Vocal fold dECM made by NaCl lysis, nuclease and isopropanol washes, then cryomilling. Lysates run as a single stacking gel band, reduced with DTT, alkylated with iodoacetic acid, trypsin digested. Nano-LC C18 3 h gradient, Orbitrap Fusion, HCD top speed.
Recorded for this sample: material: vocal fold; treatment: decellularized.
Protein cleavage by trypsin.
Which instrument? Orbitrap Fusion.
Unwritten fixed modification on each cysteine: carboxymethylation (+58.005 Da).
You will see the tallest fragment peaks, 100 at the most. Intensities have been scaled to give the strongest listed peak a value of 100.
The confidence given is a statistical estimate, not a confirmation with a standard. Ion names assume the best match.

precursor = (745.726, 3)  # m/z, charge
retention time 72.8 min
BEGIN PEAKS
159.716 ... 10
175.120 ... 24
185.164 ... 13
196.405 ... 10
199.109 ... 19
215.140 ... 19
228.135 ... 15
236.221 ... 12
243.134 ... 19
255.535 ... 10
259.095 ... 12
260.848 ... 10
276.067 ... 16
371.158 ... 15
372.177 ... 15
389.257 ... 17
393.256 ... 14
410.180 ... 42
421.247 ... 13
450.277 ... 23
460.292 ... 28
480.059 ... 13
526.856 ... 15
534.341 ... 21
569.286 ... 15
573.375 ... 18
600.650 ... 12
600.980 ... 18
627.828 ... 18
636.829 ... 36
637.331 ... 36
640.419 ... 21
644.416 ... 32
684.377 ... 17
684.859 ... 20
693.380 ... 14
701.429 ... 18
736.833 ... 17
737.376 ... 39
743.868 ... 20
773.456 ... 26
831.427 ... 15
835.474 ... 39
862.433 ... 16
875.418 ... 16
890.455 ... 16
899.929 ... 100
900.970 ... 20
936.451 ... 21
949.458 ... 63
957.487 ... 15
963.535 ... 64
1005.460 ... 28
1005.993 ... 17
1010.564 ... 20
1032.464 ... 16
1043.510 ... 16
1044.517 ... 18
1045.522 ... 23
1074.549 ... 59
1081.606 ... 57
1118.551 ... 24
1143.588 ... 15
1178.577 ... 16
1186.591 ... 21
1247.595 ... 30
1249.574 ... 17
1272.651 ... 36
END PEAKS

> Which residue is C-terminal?
Arginine, R.

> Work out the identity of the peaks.
175.120 is y(1); 389.257 is y(3); 460.292 is y(4); 573.375 is y(5); 644.416 is y(6); 773.456 is y(7); 1074.549 is y(10); 1272.651 is y(12); 636.829 is y(12)^2; 534.341 is b(5); 835.474 is b(8); 963.535 is b(9); 627.828 is y(12)-H2O^2; 371.158 is internal-PTGD; 637.331 is y(12)^2 M+1

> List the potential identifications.
AVLHLTAEQPTGDEEALATIR 0.99

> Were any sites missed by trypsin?
Missed sites: 0.